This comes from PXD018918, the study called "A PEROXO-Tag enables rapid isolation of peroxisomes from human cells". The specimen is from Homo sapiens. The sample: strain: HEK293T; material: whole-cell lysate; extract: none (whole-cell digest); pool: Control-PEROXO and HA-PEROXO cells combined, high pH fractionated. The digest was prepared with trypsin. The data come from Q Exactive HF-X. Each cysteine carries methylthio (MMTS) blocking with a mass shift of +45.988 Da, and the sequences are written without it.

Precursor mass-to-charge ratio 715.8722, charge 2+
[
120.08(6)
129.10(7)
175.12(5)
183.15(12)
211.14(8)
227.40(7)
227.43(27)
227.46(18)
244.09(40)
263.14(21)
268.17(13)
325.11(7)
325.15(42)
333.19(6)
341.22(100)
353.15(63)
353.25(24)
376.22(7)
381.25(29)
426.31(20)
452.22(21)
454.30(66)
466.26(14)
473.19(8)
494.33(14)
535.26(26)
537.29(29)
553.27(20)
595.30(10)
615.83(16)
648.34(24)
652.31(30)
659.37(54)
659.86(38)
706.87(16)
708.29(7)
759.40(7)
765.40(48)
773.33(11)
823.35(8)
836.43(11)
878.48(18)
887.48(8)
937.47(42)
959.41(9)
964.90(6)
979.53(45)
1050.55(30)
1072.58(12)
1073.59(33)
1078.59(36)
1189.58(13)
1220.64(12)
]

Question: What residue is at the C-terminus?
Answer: Arginine (R).

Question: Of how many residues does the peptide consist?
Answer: The peptide has 13 residues.

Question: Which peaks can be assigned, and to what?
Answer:
mz,ion
175.12,y1+
333.19,y3+
537.29,y5+
652.31,y6+
765.40,y7+
878.48,y8+
979.53,y9+
1078.59,y10+
353.15,b3+
452.22,b4+
553.27,b5+
535.26,b5-H2O+
648.34,b6-H2O+
706.87,precursor-H2O++
120.08,imm. F

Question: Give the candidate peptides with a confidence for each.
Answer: SHQVTLLDFGASR (99%)